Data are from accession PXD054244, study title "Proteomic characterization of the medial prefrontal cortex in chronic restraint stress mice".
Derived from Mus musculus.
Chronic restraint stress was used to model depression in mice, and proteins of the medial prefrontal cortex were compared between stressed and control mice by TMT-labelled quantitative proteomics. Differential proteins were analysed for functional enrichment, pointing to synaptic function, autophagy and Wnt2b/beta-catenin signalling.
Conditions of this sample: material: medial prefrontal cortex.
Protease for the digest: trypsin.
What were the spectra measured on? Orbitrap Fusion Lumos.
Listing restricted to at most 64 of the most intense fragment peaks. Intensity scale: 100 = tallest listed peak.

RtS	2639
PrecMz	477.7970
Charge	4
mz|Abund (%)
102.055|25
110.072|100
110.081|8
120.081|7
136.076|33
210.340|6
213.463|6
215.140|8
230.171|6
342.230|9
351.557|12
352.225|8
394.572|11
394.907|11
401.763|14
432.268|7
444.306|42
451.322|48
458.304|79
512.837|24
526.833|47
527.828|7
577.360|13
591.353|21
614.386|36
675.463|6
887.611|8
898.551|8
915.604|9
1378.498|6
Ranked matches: {"[TMTpro]-LREVLHELYK[TMTpro]": "almost certain"}
PTMs: a TMTpro tag on the N-terminus and a TMTpro tag on K10 | Calculated monoisotopic mass: 1907.1490 Da | Species: Mus musculus | Precursor neutral mass: 1907.159 Da
Identified fragments:
mz,ion
102.055,E immonium
110.072,H immonium
136.076,Y immonium
351.557,b6 3+
352.225,b3 2+
394.572,b7 3+
394.907,b7 3+ M+1
401.763,b4 2+
432.268,b8 3+
451.322,y1
458.304,b5 2+
526.833,b6 2+
591.353,b7 2+
614.386,y2
915.604,b5